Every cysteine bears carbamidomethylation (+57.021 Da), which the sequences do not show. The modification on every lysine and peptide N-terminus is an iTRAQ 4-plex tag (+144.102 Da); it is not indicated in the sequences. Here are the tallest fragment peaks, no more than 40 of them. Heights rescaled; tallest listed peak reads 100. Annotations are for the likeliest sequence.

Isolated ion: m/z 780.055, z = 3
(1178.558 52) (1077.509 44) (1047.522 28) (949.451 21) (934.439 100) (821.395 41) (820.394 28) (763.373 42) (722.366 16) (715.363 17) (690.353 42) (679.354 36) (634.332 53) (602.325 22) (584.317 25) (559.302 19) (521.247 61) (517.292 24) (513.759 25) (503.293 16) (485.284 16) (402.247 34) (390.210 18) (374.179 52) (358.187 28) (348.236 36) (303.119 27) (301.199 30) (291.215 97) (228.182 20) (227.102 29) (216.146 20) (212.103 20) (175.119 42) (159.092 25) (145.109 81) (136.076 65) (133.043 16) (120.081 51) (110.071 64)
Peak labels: y1 +R (175.119) | y6 (690.353) | y7 +M (821.395) | y8 +Q (949.451) | y10 +GA (1077.509) | y11 +T (1178.558) | b3 +GGD (374.179) | b4 +F (521.247) | b5 +L (634.332) | b6 +E (763.373) | b7 +G (820.394) | b8 +N (934.439) | b9 +I (1047.522) | y3-H2O (358.187) | imm(F) (120.081) | whole tag (145.109)
Rank 1: GGDFLEGNIITGAQMSQVNSR
Reliability: very high
PTMs: only the fixed ones
Formula: C95[13C]3H160N29[15N]O34S
Share of listed intensity explained: 52%

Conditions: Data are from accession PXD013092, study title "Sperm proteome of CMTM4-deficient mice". Origin (species): Mus musculus. Recorded for this sample: material: sperm; itraq mix: Cmtm4 knockout and wild type. The protease here was trypsin. Mass spectrometer used: Q Exactive.